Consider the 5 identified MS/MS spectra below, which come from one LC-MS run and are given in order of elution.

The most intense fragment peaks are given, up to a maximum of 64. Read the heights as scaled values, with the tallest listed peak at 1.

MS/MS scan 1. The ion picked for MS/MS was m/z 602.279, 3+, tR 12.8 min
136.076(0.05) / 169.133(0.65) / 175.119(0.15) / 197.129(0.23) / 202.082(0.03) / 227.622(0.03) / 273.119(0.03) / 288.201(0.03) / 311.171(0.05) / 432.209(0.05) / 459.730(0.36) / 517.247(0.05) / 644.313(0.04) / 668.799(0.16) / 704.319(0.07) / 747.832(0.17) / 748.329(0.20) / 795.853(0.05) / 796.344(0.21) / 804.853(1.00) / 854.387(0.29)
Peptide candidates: {"PVNSASSEDAWSENRR": "99%"}
Peaks accounted for:
a2+ 169.133
y1+ 175.119
b2+ 197.129
internal-NS 202.082
internal-NSA 273.119
b3+ 311.171
y7++ 459.730
y8++ 517.247
y5-NH3+ 644.313
y11++ 668.799
y12++ 704.319
y13++ 747.832
y13++ M+1 748.329
y14-H2O++ 795.853
y14-NH3++ 796.344
y14++ 804.853
y15++ 854.387

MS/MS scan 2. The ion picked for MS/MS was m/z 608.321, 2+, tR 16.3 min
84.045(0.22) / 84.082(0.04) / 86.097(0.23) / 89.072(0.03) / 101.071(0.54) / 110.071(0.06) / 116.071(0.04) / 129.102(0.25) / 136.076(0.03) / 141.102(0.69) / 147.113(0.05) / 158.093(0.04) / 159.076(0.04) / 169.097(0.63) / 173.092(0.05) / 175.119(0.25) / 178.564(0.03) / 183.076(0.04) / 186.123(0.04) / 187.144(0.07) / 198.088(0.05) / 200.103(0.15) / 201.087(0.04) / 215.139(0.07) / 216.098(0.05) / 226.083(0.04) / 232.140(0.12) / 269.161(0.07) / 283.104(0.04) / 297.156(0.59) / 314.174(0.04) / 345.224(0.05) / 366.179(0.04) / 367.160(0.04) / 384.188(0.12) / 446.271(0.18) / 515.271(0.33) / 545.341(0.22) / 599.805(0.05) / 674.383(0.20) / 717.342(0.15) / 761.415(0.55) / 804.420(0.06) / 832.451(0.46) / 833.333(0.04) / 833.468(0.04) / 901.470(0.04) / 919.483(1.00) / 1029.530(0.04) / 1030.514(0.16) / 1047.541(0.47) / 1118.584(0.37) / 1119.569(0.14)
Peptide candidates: {"PAQSASEVTLGR": "99%"}
Peaks accounted for:
Imm-E-H2O 84.045
Imm-L/I 86.097
Imm-Q 101.071
a2+ 141.102
y1-NH3+ 158.093
internal-SA 159.076
b2+ 169.097
y1+ 175.119
internal-TL-CO 187.144
internal-QS-H2O 198.088
internal-AQ 200.103
internal-TL 215.139
internal-QS 216.098
y2+ 232.140
a3+ 269.161
b3+ 297.156
y3+ 345.224
b4-H2O+ 366.179
b4-NH3+ 367.160
b4+ 384.188
y4+ 446.271
y10-H2O++ 515.271
y5+ 545.341
parent-NH3++ 599.805
y6+ 674.383
y7+ 761.415
y8+ 832.451
y9-H2O+ 901.470
y9+ 919.483
y10-H2O+ 1029.530
y10-NH3+ 1030.514
y10+ 1047.541
y11+ 1118.584

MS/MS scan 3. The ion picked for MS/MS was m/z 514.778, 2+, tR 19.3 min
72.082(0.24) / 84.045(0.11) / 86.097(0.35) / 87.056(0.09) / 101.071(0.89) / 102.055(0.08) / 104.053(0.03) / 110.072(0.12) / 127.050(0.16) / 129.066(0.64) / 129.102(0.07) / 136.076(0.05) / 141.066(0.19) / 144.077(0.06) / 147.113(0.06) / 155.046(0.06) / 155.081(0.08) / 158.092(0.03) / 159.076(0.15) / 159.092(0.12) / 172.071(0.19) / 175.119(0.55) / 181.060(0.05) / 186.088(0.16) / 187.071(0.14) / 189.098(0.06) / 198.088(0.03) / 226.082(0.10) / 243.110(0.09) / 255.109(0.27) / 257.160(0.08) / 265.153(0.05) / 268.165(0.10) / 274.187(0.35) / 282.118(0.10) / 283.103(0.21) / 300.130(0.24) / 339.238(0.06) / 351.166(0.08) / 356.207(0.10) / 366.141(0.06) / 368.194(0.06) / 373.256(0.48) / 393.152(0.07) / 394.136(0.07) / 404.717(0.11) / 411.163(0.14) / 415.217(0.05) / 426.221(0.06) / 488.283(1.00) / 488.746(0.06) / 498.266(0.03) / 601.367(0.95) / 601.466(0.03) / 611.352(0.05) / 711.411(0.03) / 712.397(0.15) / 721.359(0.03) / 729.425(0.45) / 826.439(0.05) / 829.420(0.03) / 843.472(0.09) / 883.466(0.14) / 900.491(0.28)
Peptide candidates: {"GAGNQLDVVR": "99%"}
Peaks accounted for:
Imm-V 72.082
Imm-Q-NH3 84.045
Imm-L/I 86.097
Imm-N 87.056
a2+ 101.071
b2+ 129.066
internal-GN-CO 144.077
a3+ 158.092
internal-GN 172.071
y1+ 175.119
b3+ 186.088
internal-NQ 243.110
y2-NH3+ 257.160
y2+ 274.187
b4-H2O+ 282.118
b4-NH3+ 283.103
b4+ 300.130
y3+ 373.256
b5-NH3+ 411.163
y4+ 488.283
y5+ 601.367
y6-H2O+ 711.411
y6-NH3+ 712.397
y6+ 729.425
y7-NH3+ 826.439
y7+ 843.472
y8-NH3+ 883.466
y8+ 900.491

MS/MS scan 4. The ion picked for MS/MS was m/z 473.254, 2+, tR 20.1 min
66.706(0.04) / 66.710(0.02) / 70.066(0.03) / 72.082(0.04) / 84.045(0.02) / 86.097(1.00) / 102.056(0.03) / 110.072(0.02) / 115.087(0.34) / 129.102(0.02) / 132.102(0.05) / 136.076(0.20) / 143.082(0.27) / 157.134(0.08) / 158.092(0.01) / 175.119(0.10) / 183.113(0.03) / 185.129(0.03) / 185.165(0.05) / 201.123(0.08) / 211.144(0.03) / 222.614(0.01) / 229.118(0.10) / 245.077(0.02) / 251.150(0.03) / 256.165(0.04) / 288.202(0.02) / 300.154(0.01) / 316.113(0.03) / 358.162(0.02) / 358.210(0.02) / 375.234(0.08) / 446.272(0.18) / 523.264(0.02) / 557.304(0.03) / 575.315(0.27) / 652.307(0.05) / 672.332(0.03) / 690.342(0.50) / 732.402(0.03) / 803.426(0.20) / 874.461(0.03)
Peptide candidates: {"AALDEASLR": "99%"}
Peaks accounted for:
Imm-E-H2O 84.045
Imm-L/I 86.097
Imm-E 102.056
a2+ 115.087
b2+ 143.082
internal-AL-CO 157.134
y1-NH3+ 158.092
y1+ 175.119
internal-SL-H2O 183.113
internal-AL 185.129
internal-SL 201.123
internal-LD 229.118
internal-DE 245.077
b3+ 256.165
y2+ 288.202
internal-ALD 300.154
internal-DEA 316.113
internal-LDE 358.162
y3-NH3+ 358.210
y3+ 375.234
y4+ 446.272
y5-H2O+ 557.304
y5+ 575.315
y6-H2O+ 672.332
y6+ 690.342
y7+ 803.426
y8+ 874.461

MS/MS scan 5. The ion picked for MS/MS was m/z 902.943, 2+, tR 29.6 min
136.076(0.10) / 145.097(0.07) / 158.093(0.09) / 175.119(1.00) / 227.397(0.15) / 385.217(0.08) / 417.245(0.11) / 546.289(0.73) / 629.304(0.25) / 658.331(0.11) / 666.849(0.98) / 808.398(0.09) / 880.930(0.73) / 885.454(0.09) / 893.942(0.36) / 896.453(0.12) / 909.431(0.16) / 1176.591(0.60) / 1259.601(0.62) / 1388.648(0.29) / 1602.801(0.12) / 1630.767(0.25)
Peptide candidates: {"TAQGDRPAVTFDEIER": "90%"}
Peaks accounted for:
a2+ 145.097
y1-NH3+ 158.093
y1+ 175.119
y3+ 417.245
y4+ 546.289
b6+ 629.304
y11-NH3++ 658.331
y11++ 666.849
parent-H2O++ 893.942
b9+ 896.453
y7+ 909.431
y10+ 1176.591
b12+ 1259.601
b13+ 1388.648
b15+ 1630.767

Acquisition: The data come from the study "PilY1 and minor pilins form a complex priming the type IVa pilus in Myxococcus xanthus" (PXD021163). Sample origin: Myxococcus xanthus DK 1622. The study asks how PilY1 and four minor pilins contribute to type IVa pilus extension in Myxococcus xanthus. Label-free proteomics was used on whole-cell extracts of cells grown on CTT agar and on pull-downs of tagged PilY1.3 or PilW3 against tagged GFP controls, to find interaction partners within the pilus machine. The digestion used trypsin. Acquired on Q Exactive.